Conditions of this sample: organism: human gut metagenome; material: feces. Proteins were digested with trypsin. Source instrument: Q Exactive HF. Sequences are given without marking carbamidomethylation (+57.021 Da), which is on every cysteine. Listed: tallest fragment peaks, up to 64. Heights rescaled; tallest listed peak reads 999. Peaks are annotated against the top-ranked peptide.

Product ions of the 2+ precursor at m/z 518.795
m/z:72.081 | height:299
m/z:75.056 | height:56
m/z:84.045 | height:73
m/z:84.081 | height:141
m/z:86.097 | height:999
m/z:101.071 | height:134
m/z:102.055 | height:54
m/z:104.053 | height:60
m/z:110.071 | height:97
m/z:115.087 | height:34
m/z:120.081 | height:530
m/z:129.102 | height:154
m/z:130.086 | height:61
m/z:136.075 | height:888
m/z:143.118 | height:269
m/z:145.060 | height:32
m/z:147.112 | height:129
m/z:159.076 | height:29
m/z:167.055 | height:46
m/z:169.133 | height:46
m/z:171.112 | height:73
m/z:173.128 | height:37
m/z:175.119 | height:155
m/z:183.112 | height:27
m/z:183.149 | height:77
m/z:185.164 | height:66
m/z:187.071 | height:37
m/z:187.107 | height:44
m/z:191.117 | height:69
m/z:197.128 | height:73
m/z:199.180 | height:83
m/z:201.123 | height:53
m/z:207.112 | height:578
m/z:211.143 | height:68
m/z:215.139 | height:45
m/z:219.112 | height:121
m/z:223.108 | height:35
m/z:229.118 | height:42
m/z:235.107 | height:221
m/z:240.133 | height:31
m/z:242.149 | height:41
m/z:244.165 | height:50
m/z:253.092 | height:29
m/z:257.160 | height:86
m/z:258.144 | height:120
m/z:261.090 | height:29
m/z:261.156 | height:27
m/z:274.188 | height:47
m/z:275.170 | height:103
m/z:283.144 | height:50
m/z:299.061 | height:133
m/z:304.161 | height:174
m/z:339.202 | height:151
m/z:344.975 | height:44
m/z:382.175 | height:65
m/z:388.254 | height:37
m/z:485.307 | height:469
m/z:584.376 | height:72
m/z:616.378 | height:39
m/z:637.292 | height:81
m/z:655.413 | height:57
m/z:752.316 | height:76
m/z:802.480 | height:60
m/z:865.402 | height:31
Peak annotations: {"147.11": "y1", "275.17": "y2", "388.25": "y3", "485.31": "y4", "584.38": "y5", "655.41": "y6", "802.48": "y7", "235.11": "b2", "382.18": "b3", "129.10": "y1-H2O", "130.09": "y1-NH3", "257.16": "y2-H2O", "258.14": "y2-NH3", "207.11": "a2", "143.12": "int(AV-CO)", "169.13": "int(VP-CO)", "171.11": "int(AV)", "183.15": "int(PL-CO)", "191.12": "int(FA-CO)", "197.13": "int(VP)", "211.14": "int(PL)", "219.11": "int(FA)", "242.15": "int(LQ)", "339.20": "int(PLQ)", "72.08": "imm(V)", "84.05": "imm(Q-NH3)", "84.08": "imm(K-NH3)", "86.10": "imm(L/I)", "101.07": "imm(Q)", "120.08": "imm(F)", "136.08": "imm(Y)"}
Proposed peptide: AYFAVPLQK (0.99)
Chemical formula: C51H77N11O12; Monoisotopic mass: 1035.5753 Da; Intensity explained: 77%; Backbone bonds with an ion: 7 of 8; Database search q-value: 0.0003; Residues whose order the peaks leave open: A1-Y2